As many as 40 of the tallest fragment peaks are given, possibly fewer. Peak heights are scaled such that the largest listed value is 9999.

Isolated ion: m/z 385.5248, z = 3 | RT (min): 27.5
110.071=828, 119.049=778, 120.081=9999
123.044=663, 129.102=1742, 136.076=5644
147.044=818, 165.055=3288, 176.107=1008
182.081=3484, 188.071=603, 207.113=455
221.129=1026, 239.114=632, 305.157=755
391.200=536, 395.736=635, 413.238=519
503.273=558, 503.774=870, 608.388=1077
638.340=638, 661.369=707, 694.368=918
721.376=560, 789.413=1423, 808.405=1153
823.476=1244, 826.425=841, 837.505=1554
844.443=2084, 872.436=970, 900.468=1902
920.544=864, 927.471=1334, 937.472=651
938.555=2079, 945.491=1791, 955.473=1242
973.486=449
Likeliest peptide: RTHKDSFTY, good, 90%
Monoisotopic mass: 1153.5516 Da; Precursor mass error: +0.8 ppm; Bond coverage: 3 of 8; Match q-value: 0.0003; Protein match: Zinc finger protein 217 (ZNF217, O75362); Protein positions: 148-156; Species: Homo sapiens; Observed mass: 1153.553 Da; Order not fixed by the main ion series: R1-D5, S6-F7
Assigned peaks:
110.071=828 <immonium H>, 119.049=778 <unknown>, 120.081=9999 <immonium F>
123.044=663 <unknown>, 129.102=1742 <unknown>, 136.076=5644 <immonium Y>
147.044=818 <unknown>, 165.055=3288 <unknown>, 176.107=1008 <unknown>
182.081=3484 <y1>, 188.071=603 <unknown>, 207.113=455 <unknown>
221.129=1026 <unknown>, 239.114=632 <unknown>, 305.157=755 <unknown>
391.200=536 <unknown>, 395.736=635 <unknown>, 413.238=519 <unknown>
503.273=558 <unknown>, 503.774=870 <unknown>, 608.388=1077 <unknown>
638.340=638 <b5>, 661.369=707 <unknown>, 694.368=918 <unknown>
721.376=560 <unknown>, 789.413=1423 <unknown>, 808.405=1153 <unknown>
823.476=1244 <unknown>, 826.425=841 <unknown>, 837.505=1554 <unknown>
844.443=2084 <a7>, 872.436=970 <b7>, 900.468=1902 <unknown>
920.544=864 <unknown>, 927.471=1334 <unknown>, 937.472=651 <unknown>
938.555=2079 <unknown>, 945.491=1791 <a8>, 955.473=1242 <b8-18>
973.486=449 <b8>

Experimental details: Sample origin: Homo sapiens. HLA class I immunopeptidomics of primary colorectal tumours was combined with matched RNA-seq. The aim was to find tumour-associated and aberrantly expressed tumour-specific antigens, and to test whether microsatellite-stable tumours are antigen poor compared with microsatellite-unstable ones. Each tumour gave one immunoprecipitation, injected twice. Recorded for this sample: material: primary tumor tissue (colon); clinical group: colorectal adenocarcinoma; extract: HLA class I peptides (W6/32 immunoprecipitation). Keep in mind that nobody digested this sample with a protease before measuring it. Data were collected on Orbitrap Ascend.